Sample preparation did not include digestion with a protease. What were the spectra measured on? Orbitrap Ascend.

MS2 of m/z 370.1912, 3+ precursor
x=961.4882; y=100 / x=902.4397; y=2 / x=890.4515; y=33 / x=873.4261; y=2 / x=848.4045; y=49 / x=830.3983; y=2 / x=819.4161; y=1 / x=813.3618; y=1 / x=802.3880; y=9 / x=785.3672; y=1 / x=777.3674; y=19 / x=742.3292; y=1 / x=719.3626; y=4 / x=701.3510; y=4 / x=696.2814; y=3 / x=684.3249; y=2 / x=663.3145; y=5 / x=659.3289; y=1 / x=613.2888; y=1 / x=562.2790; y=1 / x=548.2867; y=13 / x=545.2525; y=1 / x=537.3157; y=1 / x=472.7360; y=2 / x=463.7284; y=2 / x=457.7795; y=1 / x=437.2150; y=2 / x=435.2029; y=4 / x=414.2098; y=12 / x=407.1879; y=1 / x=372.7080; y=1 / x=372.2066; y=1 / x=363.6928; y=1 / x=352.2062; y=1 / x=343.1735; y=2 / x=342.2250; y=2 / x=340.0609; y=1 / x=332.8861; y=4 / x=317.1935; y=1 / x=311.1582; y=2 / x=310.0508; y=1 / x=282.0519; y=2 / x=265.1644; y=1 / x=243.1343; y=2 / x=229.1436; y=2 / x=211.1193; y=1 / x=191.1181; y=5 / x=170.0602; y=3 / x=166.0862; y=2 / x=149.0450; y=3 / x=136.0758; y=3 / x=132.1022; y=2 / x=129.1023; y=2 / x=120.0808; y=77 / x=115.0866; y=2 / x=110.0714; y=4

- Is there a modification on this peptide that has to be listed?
  No modifications to list.

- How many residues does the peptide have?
  Residue count: 9.

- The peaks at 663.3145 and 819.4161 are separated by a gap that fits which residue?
  Between the peaks lies a gap of 156.1016, matching arginine (R), for which the residue mass is 156.1011.

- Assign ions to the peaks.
  132.10 y1 +L; 548.29 y4 +MRE; 663.31 y5 +D; 819.42 y6 +R; 890.45 y7 +A; 961.49 y8 +A; 243.13 y2-H2O; 802.39 y6-NH3; 873.43 y7-NH3; 437.22 y7-NH3^2+; 472.74 y8-NH3^2+; 191.12 a2; 343.17 internal ARD; 414.21 internal AARD; 120.08 immonium F

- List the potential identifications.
  FAARDMREL
Match confidence: 0.99